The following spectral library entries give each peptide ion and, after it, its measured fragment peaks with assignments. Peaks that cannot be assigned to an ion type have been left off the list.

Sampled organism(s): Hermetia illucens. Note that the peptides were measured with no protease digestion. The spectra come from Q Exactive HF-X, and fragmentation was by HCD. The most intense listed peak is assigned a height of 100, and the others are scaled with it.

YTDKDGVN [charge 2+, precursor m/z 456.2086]
72.082 10 imm V
74.061 2 imm T
84.081 19 imm K-NH3
87.056 9 imm N
88.040 2 imm D
116.034 1 y1-NH3
133.061 38 y1
136.076 100 imm Y
217.082 3 TD internal
237.123 16 a2
244.129 6 DK internal
265.118 4 b2
272.124 5 y3-NH3
327.167 1 TDK-H2O internal
345.177 2 TDK internal
359.156 4 DKD internal
400.219 3 KDGV internal
416.180 2 DKDG internal
460.203 3 TDKD internal
515.247 5 y5-NH3
532.272 3 y5
630.278 2 y6-NH3
647.300 5 y6
680.291 1 b6
731.317 2 y7-NH3
748.345 4 y7
How sure: firm, 99%

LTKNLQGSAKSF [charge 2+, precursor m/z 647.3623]
101.071 34 imm Q
120.081 31 imm F
166.086 52 y1
187.144 63 a2
215.140 53 b2
235.108 22 y2-H2O
253.118 100 y2
344.192 33 TKN internal
381.214 45 y3
440.255 22 b4-NH3
452.250 21 y4
457.275 39 b4
484.289 27 KNLQ internal
540.298 57 y10^2+
570.361 25 b5
578.293 24 y6-H2O
590.822 34 y11^2+
596.309 62 y6
707.340 32 y7-NH3
724.364 29 y7
837.459 21 y8
896.475 18 b9-NH3
913.503 18 b9
951.488 50 y9
1079.583 25 y10
How sure: firm, 99%